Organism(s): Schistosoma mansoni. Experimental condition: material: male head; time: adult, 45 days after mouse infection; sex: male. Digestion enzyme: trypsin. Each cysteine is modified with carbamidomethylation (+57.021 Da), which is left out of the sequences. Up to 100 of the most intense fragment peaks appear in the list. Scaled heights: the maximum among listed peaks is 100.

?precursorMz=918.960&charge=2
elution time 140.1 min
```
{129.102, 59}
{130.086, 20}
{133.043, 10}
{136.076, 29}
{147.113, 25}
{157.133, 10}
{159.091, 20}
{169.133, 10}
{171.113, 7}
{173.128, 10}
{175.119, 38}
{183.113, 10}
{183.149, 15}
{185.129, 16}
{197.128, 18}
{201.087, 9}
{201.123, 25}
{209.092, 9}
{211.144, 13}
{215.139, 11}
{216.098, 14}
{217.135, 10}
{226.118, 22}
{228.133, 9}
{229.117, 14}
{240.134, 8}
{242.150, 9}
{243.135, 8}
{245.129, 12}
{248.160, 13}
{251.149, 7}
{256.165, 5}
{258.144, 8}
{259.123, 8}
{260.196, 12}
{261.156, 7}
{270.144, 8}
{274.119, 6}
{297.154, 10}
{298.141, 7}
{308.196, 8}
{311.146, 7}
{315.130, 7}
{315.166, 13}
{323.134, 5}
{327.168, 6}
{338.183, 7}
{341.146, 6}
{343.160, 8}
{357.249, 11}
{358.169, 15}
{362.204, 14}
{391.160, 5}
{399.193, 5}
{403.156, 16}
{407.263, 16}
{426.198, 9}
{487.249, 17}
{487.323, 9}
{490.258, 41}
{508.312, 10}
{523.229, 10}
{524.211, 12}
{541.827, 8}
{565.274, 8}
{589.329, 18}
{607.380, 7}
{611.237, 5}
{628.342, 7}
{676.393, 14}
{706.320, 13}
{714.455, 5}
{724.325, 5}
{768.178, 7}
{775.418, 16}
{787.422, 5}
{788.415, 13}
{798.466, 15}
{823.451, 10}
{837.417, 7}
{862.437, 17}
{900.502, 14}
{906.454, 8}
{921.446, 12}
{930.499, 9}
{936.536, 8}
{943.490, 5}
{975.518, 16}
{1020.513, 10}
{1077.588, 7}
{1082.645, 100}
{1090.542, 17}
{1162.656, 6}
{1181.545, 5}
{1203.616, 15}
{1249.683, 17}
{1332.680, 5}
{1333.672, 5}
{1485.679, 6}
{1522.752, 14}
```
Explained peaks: y1 147.113, y2 248.160, y3 362.204, y5 490.258, y6 589.329, y7 775.418, y8 862.437, y9 975.518, y10 1090.542, y11 1203.616, y12 1332.680, b3 358.169, y1-H2O 129.102, y1-NH3 130.086, b2-H2O 226.118, b3-NH3 341.146, int VGA 228.133, int NFE 391.160, Imm-W 159.091, y12 isotope 1333.672
ID: DKNFELDLSWVGANTK
Confidence: almost certain
PTMs: none; Calculated monoisotopic mass: 1835.9054 Da; Bond coverage: 12 of 15; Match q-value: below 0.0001; Precursor neutral mass: 1835.905 Da; Stretches of unproven order: D1-N3, G12-A13